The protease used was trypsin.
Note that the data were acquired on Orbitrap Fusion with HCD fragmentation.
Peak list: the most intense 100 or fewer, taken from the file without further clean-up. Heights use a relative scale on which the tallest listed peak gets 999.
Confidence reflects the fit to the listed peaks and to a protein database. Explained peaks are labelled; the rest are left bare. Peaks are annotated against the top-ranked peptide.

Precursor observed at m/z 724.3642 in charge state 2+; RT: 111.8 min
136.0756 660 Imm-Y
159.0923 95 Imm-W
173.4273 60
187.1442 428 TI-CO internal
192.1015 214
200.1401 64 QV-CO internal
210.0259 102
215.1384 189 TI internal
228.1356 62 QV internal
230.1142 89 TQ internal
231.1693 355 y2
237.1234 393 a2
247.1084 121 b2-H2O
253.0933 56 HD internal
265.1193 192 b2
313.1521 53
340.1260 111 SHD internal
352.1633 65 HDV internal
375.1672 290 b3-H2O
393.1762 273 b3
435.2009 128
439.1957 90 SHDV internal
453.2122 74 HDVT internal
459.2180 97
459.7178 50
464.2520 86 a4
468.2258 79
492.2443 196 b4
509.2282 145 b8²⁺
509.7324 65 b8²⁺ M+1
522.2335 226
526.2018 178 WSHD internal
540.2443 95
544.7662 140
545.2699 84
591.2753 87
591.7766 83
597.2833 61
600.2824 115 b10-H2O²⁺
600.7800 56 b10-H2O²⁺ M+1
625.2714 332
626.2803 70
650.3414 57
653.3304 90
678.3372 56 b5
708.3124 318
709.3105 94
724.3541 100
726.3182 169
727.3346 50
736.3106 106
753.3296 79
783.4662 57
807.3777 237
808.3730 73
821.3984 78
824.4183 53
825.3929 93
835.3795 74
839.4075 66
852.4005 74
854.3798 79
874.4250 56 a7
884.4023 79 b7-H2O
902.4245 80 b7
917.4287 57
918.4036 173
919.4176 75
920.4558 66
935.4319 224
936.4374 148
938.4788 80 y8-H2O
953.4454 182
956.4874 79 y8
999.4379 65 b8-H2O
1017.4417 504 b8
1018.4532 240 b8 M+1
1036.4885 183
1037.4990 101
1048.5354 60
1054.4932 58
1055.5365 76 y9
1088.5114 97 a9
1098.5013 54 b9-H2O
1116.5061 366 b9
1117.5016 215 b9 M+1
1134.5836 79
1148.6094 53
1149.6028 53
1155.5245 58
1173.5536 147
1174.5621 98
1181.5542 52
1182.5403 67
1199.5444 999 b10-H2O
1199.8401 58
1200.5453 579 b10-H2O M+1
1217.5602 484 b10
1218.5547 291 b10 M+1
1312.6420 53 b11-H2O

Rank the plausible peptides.
1) YTQVWSHDVTIV (99%)